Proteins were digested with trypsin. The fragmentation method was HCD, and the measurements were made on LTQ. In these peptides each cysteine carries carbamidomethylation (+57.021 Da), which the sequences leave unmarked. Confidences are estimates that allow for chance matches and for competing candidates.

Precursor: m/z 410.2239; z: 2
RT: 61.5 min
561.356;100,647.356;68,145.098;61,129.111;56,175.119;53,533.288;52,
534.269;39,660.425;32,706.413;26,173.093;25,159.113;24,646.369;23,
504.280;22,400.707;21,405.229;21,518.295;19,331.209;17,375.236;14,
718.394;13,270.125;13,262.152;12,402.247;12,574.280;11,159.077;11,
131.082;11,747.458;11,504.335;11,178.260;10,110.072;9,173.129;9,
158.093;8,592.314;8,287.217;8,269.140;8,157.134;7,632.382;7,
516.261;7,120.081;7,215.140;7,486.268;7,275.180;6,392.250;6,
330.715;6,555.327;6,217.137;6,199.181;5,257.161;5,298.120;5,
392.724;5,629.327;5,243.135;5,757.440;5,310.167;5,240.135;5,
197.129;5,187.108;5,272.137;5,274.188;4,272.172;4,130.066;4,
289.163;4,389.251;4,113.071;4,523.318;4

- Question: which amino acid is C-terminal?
  R = arginine.

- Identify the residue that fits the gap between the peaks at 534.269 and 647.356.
  The gap is 113.087, which matches leucine or isoleucine (L/I), residue mass 113.084.

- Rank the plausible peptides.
  - TALEMVR: almost certain

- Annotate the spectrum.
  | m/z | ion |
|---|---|
| 145.098 | a2 |
| 158.093 | y1-17 |
| 173.093 | b2 |
| 175.119 | y1 |
| 257.161 | y2-17 |
| 274.188 | y2 |
| 405.229 | y3 |
| 516.261 | y4-18 |
| 534.269 | y4 |
| 647.356 | y5 |
| 718.394 | y6 |

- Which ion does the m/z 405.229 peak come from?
  The identity of the m/z 405.229 peak is y3: the last 3 residues (MVR), charge 1+.

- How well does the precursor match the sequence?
  Error +1.5 ppm vs. calculated m/z 410.2233.

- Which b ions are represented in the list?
  b2.

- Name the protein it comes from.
  Competence-damage associated protein (cinA2, Q2K8V6), residues 155 to 161.